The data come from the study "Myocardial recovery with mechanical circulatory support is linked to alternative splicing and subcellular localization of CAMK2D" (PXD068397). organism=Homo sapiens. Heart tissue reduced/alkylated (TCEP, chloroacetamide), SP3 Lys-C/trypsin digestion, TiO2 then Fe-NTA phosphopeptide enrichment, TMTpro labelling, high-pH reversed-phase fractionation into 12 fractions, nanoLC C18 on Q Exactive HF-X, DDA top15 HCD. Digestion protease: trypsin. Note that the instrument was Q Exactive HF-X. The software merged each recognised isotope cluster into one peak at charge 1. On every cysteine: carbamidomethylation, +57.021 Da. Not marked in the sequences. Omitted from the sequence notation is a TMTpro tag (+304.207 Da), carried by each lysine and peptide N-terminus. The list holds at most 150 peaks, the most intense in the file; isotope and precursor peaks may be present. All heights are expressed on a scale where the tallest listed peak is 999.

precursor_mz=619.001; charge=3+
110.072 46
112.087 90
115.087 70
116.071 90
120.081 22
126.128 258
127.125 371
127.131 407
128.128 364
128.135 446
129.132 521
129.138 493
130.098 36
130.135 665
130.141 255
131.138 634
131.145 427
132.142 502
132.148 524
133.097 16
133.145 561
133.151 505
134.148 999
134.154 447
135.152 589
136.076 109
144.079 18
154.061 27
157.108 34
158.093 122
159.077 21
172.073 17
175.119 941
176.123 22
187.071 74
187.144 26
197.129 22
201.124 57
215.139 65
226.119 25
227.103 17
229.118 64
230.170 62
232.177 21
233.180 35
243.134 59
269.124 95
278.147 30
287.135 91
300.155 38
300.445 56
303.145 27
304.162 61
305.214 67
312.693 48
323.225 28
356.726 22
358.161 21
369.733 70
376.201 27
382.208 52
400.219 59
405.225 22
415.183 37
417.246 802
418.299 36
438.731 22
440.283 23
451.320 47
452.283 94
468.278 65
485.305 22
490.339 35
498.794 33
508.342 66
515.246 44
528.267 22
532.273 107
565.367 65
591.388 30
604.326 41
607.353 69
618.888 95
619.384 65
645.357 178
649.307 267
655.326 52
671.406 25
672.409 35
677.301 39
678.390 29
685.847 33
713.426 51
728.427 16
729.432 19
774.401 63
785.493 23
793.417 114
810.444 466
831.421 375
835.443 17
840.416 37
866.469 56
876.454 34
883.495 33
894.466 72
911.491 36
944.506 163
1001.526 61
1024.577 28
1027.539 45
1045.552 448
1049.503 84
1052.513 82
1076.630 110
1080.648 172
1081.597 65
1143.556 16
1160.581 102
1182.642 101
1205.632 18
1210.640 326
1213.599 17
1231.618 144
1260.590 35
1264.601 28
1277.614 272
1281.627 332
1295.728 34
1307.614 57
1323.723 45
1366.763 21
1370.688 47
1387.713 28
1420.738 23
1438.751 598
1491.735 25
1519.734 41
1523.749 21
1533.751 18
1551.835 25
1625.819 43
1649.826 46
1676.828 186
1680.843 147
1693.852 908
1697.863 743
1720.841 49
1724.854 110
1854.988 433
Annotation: 112.087 immonium R-17; 126.128 reporter ion; 127.125 reporter ion; 127.131 reporter ion; 128.128 reporter ion; 128.135 reporter ion; 129.132 reporter ion; 129.138 reporter ion; 130.135 reporter ion; 130.141 reporter ion; 131.138 reporter ion; 131.145 reporter ion; 132.142 reporter ion; 132.148 reporter ion; 133.145 reporter ion; 133.151 reporter ion; 134.148 reporter ion; 134.154 reporter ion; 135.152 reporter ion; 136.076 immonium Y; 157.108 y1-18; 158.093 y1-17; 159.077 internal AD-28; 175.119 y1; 176.123 y1+i; 187.071 internal AD; 187.144 internal TL-28; 197.129 internal TL-18; 201.124 internal LD-28; 215.139 internal TL; 229.118 internal LD; 243.134 internal EL; 287.135 y2-17; 300.155 internal LGE; 304.162 y2; 305.214 tag ion; 312.693 b2^2; 358.161 internal ELD; 400.219 y3-17; 415.183 internal GELD; 417.246 y3; 440.283 a1; 468.278 b1; 515.246 y4-17; 532.273 y4; 607.353 b2-17; 645.357 y5; 678.390 b3-17; 685.847 y12-17^2; 774.401 y6; 793.417 b4-17; 810.444 b4; 831.421 y7; 883.495 a5; 894.466 b5-17; 911.491 b5; 944.506 y8; 1024.577 b6; 1027.539 y9-18; 1045.552 y9; 1081.597 b7; 1143.556 y10-17; 1160.581 y10; 1182.642 a8; 1210.640 b8; 1213.599 y11-18; 1231.618 y11; 1295.728 a9; 1323.723 b9; 1370.688 y12-17; 1387.713 y12; 1420.738 b10-18; 1438.751 b10; 1551.835 b11; 1854.988 precursor
First choice: YRADTLGELDLER, high
Modified residues: only the fixed ones
Molecular formula: C74[13C]7H132N20[15N]2O27
Calculated mass: 1853.9808 Da
Share of listed intensity explained: 73%
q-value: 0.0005
Precursor neutral mass: 1853.981 Da
Residues whose order the peaks leave open: none